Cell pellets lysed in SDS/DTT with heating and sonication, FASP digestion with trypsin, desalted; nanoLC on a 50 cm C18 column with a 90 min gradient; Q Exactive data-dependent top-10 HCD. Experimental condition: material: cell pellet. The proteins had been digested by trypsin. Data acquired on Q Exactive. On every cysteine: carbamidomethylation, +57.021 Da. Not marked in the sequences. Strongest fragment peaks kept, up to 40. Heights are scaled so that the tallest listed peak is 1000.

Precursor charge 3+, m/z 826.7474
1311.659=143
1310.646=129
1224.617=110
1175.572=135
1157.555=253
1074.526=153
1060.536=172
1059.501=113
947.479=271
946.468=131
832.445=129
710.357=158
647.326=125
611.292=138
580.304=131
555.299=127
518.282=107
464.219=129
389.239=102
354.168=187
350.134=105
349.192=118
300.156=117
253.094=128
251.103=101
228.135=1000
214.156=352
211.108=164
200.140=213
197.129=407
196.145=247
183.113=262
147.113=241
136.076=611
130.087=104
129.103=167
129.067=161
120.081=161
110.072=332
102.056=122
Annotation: y_1 = 147.113 | y_3 = 349.192 | y_4 = 464.219 | y_5 = 611.292 | y_6 = 710.357 | y_9 = 1059.501 | y_21^2 = 1175.572 | y_1-H2O = 129.103 | y_1-NH3 = 130.087 | b_3-NH3 = 354.168 | b_6-H2O = 580.304 | b_9-NH3 = 946.468 | b_10-H2O = 1074.526 | b_21-H2O^2 = 1157.555 | a_2 = 214.156 | int AVG = 228.135 | int HD = 253.094 | int EAV = 300.156 | int DYA = 350.134 | immonium E = 102.056 | immonium H = 110.072 | immonium F = 120.081 | immonium Y = 136.076
Match: QIEAVGIHDETLLDYAVFDAMK (probable, 90%)
Mods: none | Molecular formula: C111H172N26O36S | Calculated mass: 2477.2148 Da | Bonds covered: 7 of 21 | From protein: Nucleotidyl transferase domain-containing protein (FUT82_15020, A0A0B7GYW3) | Location: 21-42